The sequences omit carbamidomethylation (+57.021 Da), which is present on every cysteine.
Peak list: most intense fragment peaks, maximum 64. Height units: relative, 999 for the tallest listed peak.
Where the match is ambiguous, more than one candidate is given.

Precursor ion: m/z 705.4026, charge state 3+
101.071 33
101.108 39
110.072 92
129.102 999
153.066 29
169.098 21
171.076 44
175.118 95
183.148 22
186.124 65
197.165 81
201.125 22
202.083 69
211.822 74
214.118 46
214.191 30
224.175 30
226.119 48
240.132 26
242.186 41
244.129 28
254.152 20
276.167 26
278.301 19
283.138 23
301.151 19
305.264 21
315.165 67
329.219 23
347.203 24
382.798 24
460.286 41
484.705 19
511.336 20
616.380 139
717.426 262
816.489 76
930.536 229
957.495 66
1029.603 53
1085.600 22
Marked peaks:
mz,ion
101.071,immonium Q
101.108,a1
175.118,y1
214.191,a2
224.175,b2-H2O
242.186,b2
276.167,y2
301.151,GDK internal
315.165,ISN internal
329.219,b3
347.203,y3
460.286,y4
616.380,y6
717.426,y7
816.489,y8
930.536,y9
957.495,b9
1029.603,y10
1085.600,b10
Rank 1: KISNLQTGDKVNVTGVLATR
Certainty: confident
Modified residues: none
Elemental formula: C90H160N28O30
Monoisotopic mass: 2113.1855 Da
Matched intensity: 42%
Bonds covered: 12 of 19
Protein: Hypothetical lipoprotein (H16_B2304, Q0JYT8)
Location: 128-147

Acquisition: Species: Cupriavidus necator H16. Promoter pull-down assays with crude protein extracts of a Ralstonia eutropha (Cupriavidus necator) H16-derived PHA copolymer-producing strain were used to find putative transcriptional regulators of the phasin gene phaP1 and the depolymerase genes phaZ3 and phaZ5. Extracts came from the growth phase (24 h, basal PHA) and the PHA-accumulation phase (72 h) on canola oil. Sample conditions: strain: Re2058/pCB113 (derived from H16); material: promoter pull-down eluate from crude protein extract; medium: mineral salts medium with canola oil and urea; treatment: promoter DNA pull-down. Digest: trypsin. Analysis was carried out on Q Exactive HF. Multiply charged fragments may be listed at their singly charged m/z, since the data were charge-deconvoluted.